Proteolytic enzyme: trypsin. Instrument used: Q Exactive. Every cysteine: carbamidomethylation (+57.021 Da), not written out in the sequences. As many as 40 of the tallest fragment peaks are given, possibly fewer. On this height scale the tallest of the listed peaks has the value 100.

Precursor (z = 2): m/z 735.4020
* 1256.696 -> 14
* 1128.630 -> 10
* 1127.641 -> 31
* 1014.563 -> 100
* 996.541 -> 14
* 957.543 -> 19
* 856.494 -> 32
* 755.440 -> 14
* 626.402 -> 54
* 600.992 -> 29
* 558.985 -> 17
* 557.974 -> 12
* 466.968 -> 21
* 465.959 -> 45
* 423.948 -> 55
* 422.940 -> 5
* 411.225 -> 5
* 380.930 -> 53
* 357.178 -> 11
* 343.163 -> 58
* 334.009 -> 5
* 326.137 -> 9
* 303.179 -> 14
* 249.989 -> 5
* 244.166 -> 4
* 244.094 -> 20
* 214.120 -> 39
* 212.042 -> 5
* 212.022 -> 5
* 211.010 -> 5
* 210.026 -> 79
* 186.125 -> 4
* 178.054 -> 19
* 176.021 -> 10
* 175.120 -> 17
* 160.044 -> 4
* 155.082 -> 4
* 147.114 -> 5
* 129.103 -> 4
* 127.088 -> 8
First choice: VNELGTTEPIIQR [confident, 99%]
Formula: C63H108N18O22 | Monoisotopic mass: 1468.7886 Da | Precursor error: +0.6 ppm | Bonds covered: 9 of 12 | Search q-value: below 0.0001 | Observed mass: 1468.789 Da | Stretches of unproven order: V1-N2, P9-I11
Peak labels: 1014.563 -> y9, 343.163 -> b3, 626.402 -> y5, 214.120 -> b2, 856.494 -> y7, 1127.641 -> y10, 244.094 -> int. NE, 957.543 -> y8, 175.120 -> y1, 1256.696 -> y11, 303.179 -> y2, 755.440 -> y6, 357.178 -> int. NEL, 326.137 -> b3-17, 186.125 -> a2